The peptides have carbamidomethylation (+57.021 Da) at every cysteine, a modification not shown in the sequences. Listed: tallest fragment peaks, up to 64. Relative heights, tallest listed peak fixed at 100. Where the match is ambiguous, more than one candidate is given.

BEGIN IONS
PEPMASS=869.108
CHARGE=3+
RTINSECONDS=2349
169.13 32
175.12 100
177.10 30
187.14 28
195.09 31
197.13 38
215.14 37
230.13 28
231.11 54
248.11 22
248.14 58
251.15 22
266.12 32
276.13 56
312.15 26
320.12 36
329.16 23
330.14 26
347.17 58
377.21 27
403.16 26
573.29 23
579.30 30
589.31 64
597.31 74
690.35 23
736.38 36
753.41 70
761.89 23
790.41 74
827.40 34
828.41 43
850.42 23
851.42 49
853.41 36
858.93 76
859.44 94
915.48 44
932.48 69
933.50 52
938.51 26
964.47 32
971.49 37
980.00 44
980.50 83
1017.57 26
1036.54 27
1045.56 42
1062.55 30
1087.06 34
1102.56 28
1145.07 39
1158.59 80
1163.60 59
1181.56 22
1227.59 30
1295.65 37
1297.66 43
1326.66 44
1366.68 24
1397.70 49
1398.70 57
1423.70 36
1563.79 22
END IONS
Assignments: 175.12 (y1) | 266.12 (internal-HGA) | 320.12 (internal-GFD) | 579.30 (y4-H2O) | 589.31 (b5) | 597.31 (y4) | 690.35 (b6) | 932.48 (b8) | 938.51 (y7) | 1017.57 (a9) | 1045.56 (b9) | 1158.59 (y9) | 1295.65 (y10) | 1366.68 (y11) | 1423.70 (y12)
Assignment: RLGFDTIEIHGAHGYLIDQFFR
Estimated probability: 99%
Other contenders: none
Calculated monoisotopic mass: 2604.3237 Da; Intensity explained: 26%; Bonds covered: 11 of 21; Order taken from the database: R1-D5, I7-E8, G14-Y15, L16-D18, Q19-F21

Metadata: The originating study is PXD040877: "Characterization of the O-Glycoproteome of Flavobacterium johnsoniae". The analysed material came from Flavobacterium johnsoniae UW101. Conditions of this sample: strain: UW101; material: soluble fraction; extract: SDS-PAGE gel bands, trypsin digest. Proteins were proteolysed with trypsin. The spectra were recorded on Orbitrap Fusion Lumos.